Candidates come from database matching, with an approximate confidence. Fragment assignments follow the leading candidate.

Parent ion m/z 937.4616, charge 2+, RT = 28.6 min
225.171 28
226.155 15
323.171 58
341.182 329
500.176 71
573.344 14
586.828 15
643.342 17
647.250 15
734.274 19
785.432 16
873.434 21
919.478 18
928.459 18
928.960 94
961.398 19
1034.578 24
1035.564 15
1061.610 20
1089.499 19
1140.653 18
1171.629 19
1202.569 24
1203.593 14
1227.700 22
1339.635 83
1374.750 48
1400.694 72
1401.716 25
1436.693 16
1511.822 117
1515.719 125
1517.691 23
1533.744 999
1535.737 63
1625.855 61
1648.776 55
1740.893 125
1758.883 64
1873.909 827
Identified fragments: 500.176 = y4, 647.250 = y5 +F, 734.274 = y6 +S, 961.398 = y8 +NL, 1089.499 = y9 +K, 1202.569 = y10 +I, 1339.635 = y11 +H, 1436.693 = y12 +P, 1533.744 = y13 +P, 1648.776 = y14 +D, 226.155 = b2 +KP, 341.182 = b3 +D, 785.432 = b7, 1140.653 = b10 +KNL, 1227.700 = b11 +S, 1374.750 = b12 +F, 1511.822 = b13 +H, 1625.855 = b14 +N, 1740.893 = b15 +D, 1515.719 = y13-H2O, 323.171 = b3-H2O, 928.459 = precursor-H2O^2+, 928.960 = precursor-NH3^2+, 1873.909 = precursor
Match: KPDPPHIKNLSFHNDD
Probability correct: 99%
Source protein: Interleukin-13 receptor subunit alpha-1 (IL13RA1, P78552); Protein's organism: Homo sapiens; Order not shown by the fragments: K1-P2, N9-L10

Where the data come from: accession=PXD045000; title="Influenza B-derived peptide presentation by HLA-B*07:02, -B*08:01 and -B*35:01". Organism: Homo sapiens. Cryomilled cell lysis, HLA-I immunoaffinity purification with W6/32, acid elution, RP-HPLC fractionation pooled into 9 pools, iRT peptides spiked; DDA LC-MS/MS on Q Exactive Plus. Experimental condition: strain: C1R.B*07:02; material: B-lymphoblastoid cells; genotype: transfected with HLA-B*07:02; treatment: uninfected; extract: HLA class I peptides immunopurified with W6/32 antibody; fraction: pool 4. Was there a digestion step? No, the peptides were measured without protease treatment.